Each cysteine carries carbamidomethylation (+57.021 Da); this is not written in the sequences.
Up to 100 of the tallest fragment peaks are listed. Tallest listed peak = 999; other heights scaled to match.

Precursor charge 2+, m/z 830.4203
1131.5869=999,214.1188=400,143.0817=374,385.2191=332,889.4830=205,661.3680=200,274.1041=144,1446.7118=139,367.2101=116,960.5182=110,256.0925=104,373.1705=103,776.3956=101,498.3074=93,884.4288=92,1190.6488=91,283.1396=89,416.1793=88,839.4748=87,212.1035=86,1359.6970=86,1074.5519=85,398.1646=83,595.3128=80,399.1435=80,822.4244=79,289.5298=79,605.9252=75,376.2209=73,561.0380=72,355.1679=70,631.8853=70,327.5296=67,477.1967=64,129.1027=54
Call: (carb)-VASDIGNALDYLHTK
How sure: 0.75
Precursor neutral mass: 1658.826 Da
Identified fragments:
129.1027 → y1-H2O
143.0817 → b1
214.1188 → b2
256.0925 → int. ASD-H2O
274.1041 → int. ASD
283.1396 → b3-H2O
367.2101 → y3-H2O
373.1705 → int. SDIG
385.2191 → y3
398.1646 → b4-H2O
416.1793 → b4
498.3074 → y4
661.3680 → y5
776.3956 → y6
889.4830 → y7
960.5182 → y8
1074.5519 → y9
1131.5869 → y10
1359.6970 → y12
1446.7118 → y13

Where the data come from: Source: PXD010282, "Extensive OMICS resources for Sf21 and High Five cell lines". The study covers Spodoptera frugiperda and Trichoplusia ni. Recorded for this sample: strain: High Five; material: cells; extract: tryptic peptides, high pH reversed-phase prefractionated; method: MaxQuant Andromeda peak list, HCD FTMS. Proteins were cut into peptides with trypsin. Fragment m/z values are singly charged equivalents where a charge could be assigned, and as recorded otherwise.